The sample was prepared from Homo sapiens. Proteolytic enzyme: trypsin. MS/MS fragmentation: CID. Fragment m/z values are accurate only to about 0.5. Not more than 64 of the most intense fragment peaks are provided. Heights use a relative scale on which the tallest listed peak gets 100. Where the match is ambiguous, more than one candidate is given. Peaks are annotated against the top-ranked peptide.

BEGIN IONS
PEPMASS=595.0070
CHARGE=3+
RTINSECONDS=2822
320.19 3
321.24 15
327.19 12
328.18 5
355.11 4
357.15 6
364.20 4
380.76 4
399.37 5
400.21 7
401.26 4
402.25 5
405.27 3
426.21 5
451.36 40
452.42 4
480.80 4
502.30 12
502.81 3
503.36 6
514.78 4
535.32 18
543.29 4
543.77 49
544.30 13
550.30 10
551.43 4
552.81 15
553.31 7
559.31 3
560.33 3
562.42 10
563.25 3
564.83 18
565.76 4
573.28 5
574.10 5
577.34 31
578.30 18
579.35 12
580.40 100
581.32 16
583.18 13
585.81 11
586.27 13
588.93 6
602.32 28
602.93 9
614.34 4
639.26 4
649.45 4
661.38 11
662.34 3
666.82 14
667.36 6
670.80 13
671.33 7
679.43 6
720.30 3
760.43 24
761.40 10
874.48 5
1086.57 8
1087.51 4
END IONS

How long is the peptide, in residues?
It has 10 residues.

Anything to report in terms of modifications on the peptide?
Yes. Modification entry: a TMTpro tag on the N-terminus and a TMTpro tag on K10.

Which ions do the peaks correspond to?
451.36 (y1), 580.40 (y2), 679.43 (y3), 661.38 (b3), 760.43 (b4), 874.48 (b5), 502.30 (b6++), 602.32 (b8++), 1086.57 (b7-H2O), 543.77 (b7-H2O++), 552.81 (b7++ or y7-H2O++), 562.42 (b2 or y2-H2O), 452.42 (y1 isotope), 581.32 (y2 isotope), 662.34 (b3 isotope), 761.40 (b4 isotope), 1087.51 (b7-H2O isotope)

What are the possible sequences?
[TMTpro]-EQVVNETVEK[TMTpro] (prob. 99%)

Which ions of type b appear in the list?
b3, b4, b5, b6 and b8.